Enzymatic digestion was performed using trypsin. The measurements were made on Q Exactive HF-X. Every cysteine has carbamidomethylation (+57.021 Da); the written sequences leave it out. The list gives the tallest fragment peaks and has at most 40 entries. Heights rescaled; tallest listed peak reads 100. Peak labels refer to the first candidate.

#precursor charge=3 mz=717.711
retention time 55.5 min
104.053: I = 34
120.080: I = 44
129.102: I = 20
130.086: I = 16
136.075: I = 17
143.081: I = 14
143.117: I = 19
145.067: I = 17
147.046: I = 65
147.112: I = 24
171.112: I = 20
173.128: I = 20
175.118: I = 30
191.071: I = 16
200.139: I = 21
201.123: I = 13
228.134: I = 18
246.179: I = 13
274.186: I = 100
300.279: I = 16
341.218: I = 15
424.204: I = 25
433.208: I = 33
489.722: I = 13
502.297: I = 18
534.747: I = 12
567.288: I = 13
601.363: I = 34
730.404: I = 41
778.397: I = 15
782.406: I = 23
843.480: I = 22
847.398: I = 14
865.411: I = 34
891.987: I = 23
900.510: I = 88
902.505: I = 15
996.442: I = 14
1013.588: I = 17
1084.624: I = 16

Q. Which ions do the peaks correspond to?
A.
175.118 y1 +R
274.186 y2 +V
502.297 y4 +ID
601.363 y5 +V
730.404 y6 +E
843.480 y7 +I
900.510 y8 +G
1013.588 y9 +L
1084.624 y10 +A
567.288 b5
778.397 b7 +PN
865.411 b8 +S
996.442 b9 +M
847.398 b8-H2O
143.081 internal AA
143.117 internal LG-CO
171.112 internal LG
200.139 internal QV-CO
228.134 internal QV
104.053 immonium M

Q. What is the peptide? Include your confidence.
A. {"QPQVNPNSMAALGIEVIDVR": 0.99}

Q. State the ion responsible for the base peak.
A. Ion: y2. m/z: 274.186. Corresponds to the last 2 residues (VR), charge 1+.

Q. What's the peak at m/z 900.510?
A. m/z 900.510 is identified as y8, representing the last 8 residues (GIEVIDVR), charge 1+.

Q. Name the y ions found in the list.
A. y1, y2, y4, y5, y6, y7, y8, y9 and y10.